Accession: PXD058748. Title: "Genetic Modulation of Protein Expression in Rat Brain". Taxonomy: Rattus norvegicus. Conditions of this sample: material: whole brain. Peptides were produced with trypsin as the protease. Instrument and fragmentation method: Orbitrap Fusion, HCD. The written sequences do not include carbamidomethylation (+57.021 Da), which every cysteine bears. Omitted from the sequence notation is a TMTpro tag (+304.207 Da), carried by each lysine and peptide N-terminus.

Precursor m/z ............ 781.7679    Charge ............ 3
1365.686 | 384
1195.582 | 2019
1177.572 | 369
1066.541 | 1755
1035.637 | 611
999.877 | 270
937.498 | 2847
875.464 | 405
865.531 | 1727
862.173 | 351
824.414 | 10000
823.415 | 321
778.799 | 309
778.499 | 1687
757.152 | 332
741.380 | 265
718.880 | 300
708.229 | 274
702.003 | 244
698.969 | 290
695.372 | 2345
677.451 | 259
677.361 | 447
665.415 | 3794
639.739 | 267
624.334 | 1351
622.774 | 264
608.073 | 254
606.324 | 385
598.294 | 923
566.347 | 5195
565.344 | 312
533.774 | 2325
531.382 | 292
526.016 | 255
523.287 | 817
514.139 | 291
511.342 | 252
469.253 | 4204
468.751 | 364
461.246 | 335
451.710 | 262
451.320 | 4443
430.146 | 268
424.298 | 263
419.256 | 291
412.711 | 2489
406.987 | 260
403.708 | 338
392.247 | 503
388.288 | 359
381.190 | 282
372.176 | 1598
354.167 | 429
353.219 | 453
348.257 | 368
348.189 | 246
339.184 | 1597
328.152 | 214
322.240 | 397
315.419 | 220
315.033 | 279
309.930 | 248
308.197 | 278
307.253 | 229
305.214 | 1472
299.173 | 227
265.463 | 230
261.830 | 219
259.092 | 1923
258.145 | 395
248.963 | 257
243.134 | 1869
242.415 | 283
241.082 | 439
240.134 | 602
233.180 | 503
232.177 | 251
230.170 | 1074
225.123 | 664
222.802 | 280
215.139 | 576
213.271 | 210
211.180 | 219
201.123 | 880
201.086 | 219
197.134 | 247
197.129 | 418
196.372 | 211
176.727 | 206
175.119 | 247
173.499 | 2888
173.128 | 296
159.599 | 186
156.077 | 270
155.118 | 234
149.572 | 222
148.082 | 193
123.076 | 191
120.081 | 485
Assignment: SMTAELEELGLSLVDK [0.99]
Chemical formula: C90[13C]14H177N19[15N]4O34S
Calculated monoisotopic mass: 2342.2900 Da
Intensity explained: 61%
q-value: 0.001
Interpreted peaks: 173.128 [LS-CO internal]; 201.086 [AE internal]; 201.123 [LS internal]; 215.139 [EL-CO internal]; 225.123 [EL-H2O internal]; 240.134 [GLS-H2O internal]; 241.082 [EE-H2O internal]; 243.134 [EL internal]; 258.145 [GLS internal]; 259.092 [EE internal]; 305.214 [whole tag]; 354.167 [ELE-H2O internal]; 372.176 [ELE internal]; 392.247 [b(1)]; 451.320 [y(1)]; 523.287 [b(2)]; 566.347 [y(2)]; 606.324 [b(3)-H2O]; 624.334 [b(3)]; 665.415 [y(3)]; 677.361 [b(4)-H2O]; 695.372 [b(4)]; 778.499 [y(4)]; 824.414 [b(5)]; 865.531 [y(5)]; 937.498 [b(6)]; 1035.637 [y(7)]; 1066.541 [b(7)]; 1177.572 [b(8)-H2O]; 1195.582 [b(8)]; 1365.686 [b(10)]